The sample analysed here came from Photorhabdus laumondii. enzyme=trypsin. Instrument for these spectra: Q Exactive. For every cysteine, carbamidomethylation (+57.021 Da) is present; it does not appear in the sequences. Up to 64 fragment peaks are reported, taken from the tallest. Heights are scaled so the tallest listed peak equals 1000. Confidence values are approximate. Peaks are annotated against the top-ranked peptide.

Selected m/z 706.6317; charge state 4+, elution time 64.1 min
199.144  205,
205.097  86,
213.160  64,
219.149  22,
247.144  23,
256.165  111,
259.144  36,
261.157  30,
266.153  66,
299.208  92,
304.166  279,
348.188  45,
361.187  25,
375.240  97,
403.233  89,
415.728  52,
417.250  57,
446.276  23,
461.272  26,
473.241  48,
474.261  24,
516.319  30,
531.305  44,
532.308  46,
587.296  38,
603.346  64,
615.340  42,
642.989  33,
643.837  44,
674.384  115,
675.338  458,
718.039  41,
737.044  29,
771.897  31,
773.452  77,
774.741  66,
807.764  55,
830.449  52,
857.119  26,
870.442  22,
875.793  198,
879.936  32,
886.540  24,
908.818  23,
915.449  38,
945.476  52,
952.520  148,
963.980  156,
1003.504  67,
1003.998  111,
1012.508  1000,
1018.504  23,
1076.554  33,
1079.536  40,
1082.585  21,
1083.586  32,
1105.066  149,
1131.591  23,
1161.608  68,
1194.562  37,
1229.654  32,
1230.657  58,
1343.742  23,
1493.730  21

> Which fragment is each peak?
y4 (531.305) | y4++ (266.153) | y7 (830.449) | y7++ (415.728) | y8 (945.476) | y8++ (473.241) | y10++ (587.296) | y11++ (643.837) | y13++ (771.897) | y15++ (879.936) | y16++ (915.449) | y17++ (963.980) | y17+++ (642.989) | y18++ (1012.508) | y18+++ (675.338) | y19++ (1076.554) | y19+++ (718.039) | y20++ (1105.066) | y20+++ (737.044) | y21++ (1161.608) | y21+++ (774.741) | y22+++ (807.764) | y24+++ (875.793) | y25+++ (908.818) | b2 (199.144) | b3 (256.165) | b4 (403.233) | y18-H2O++ (1003.504) | y18-NH3++ (1003.998) | a4 (375.240) | int(GF) (205.097) | int(VL) (213.160) | int(FV-CO) (219.149) | int(FV) (247.144) | int(LGK) (299.208) | int(VGF) (304.166) | int(GFVL) (417.250)

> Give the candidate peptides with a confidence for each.
1. VVGFVLGKPPASEQQLIDDAIDEARR - 0.99

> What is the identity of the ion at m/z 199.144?
For m/z 199.144, the assignment is b2: the first 2 residues (VV), charge 1+.